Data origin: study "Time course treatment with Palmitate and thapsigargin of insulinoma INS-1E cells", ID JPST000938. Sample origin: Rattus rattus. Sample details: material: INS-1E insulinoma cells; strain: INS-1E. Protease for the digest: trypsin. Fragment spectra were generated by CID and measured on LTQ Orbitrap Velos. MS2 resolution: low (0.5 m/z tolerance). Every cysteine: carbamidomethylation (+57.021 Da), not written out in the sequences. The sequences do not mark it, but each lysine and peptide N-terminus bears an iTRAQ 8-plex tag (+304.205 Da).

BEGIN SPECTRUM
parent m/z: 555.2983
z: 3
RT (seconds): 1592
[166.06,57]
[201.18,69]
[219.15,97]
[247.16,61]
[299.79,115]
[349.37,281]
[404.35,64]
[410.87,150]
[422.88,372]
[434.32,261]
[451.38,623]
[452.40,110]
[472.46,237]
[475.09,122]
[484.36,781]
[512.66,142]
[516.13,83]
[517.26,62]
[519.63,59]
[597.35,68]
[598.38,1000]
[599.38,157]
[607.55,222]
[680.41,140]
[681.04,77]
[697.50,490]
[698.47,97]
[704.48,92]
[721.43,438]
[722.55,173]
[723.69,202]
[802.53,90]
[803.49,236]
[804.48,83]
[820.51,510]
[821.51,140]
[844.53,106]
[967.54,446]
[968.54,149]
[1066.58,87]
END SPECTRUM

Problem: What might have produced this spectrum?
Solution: ETGEVM[Oxidation]VM[Oxidation]K (99%)

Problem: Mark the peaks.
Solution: 299.79 = y2++, 349.37 = y3++, 410.87 = b5++, 422.88 = y4++, 434.32 = b1, 451.38 = y1, 452.40 = y1 M+1, 472.46 = y5++, 484.36 = b6++, 598.38 = y2, 599.38 = y2 M+1, 607.55 = b8++, 680.41 = y3-NH3, 697.50 = y3, 698.47 = y3 M+1, 721.43 = b4, 722.55 = b4 M+1, 802.53 = b5-H2O, 820.51 = b5, 821.51 = b5 M+1, 844.53 = y4, 967.54 = b6, 968.54 = b6 M+1, 1066.58 = b7

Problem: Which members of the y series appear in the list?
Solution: y1, y2, y3, y4 and y5.

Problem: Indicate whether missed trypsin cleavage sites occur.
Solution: No missed sites.

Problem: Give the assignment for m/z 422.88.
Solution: m/z 422.88 is identified as y4++, representing the last 4 residues (MVMK), charge 2+.

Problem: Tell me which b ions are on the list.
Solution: b1, b4, b5, b6, b7 and b8.